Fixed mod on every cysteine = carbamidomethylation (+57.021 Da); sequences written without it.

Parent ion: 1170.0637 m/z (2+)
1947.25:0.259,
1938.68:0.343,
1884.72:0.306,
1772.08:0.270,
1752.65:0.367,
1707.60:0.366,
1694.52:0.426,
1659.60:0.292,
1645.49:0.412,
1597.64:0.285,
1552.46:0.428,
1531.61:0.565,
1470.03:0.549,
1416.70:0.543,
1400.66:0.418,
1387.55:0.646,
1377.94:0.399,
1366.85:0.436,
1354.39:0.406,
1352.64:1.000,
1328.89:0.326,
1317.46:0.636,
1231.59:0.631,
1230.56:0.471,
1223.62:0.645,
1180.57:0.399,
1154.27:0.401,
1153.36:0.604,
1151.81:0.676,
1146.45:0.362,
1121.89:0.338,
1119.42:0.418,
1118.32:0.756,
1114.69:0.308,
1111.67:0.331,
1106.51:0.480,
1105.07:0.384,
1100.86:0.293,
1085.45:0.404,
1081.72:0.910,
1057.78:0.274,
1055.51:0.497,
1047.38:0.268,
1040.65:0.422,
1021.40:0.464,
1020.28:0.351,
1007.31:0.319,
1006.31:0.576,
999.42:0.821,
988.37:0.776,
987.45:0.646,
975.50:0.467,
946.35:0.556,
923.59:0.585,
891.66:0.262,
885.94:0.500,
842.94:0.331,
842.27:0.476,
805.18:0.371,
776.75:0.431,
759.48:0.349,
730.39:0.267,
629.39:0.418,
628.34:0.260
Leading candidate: TPEPQEQLSVNEPMIQDQQK
Certainty: 90%
PTMs: none; Chemical formula: C98H159N27O37S; Calculated monoisotopic mass: 2338.1111 Da; Matched intensity: 15%; Cleavages seen: 5 of 19; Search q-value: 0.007; From protein: Uncharacterized protein (KP509_34G055000, A0A8T2QK62); Residues: 9833-9852; Species: Ceratopteris richardii; Observed mass: 2338.113 Da; Order not fixed by the main ion series: T1-L8, S9-V10, P13-M14, I15-K20
Matched peaks: 759.48: y6, 987.45: y8, 1230.56: y10, 1416.70: y12, 923.59: b8, 1223.62: b11, 1352.64: b12, 628.34: y5-H2O

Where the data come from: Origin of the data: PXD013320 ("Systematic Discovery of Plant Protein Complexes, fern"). organism=Ceratopteris richardii. Native protein complexes of fern (Ceratopteris richardii) frond extract were separated by size exclusion chromatography to profile co-fractionating proteins. Runs are consecutive fractions of a single separation, with no treatment comparison. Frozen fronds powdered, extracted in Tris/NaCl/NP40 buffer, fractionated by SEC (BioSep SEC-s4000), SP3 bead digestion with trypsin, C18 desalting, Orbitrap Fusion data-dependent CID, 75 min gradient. Sample conditions: run type: fraction series; material: frond extract; extract: native extract, size exclusion chromatography. The peptides come from proteins digested with trypsin. Recorded on Orbitrap Fusion. Fragments were measured at unit resolution, so match them within 0.5 m/z.